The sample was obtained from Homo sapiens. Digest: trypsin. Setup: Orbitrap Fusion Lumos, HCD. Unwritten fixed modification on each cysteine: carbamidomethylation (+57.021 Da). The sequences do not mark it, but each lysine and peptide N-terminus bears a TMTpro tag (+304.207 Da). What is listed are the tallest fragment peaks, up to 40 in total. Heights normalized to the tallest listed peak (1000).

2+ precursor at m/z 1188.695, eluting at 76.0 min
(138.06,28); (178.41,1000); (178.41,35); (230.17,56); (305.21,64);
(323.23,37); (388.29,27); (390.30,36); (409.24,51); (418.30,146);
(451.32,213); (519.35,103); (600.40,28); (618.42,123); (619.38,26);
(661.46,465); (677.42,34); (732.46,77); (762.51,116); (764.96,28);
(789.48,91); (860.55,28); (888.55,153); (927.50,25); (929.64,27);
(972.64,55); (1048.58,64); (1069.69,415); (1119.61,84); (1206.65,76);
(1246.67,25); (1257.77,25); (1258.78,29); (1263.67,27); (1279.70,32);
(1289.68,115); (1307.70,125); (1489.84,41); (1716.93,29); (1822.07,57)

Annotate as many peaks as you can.
451.32: y1 +K
661.46: y3 +PI
762.51: y4 +T
972.64: y6 +PL
1069.69: y7 +P
1257.77: y9 +ST
418.30: b1 +L
519.35: b2 +T
618.42: b3 +V
732.46: b4 +N
789.48: b5 +G
888.55: b6 +V
1048.58: b7 +C
1119.61: b8 +A
1206.65: b9 +S
1307.70: b10 +T
600.40: b3-H2O
1289.68: b10-H2O
390.30: a1
860.55: a6
1279.70: a10
409.24: int(TPPL)
619.38: int(PPLTPI)
305.21: cleaved tag
1258.78: y9 isotope

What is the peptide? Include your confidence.
1. LTVNGVCASTPPLTPIK | 0.99

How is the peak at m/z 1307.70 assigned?
The signal at m/z 1307.70 corresponds to b10, namely the first 10 residues (LTVNGVCAST), charge 1+.

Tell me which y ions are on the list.
y1, y3, y4, y6, y7 and y9.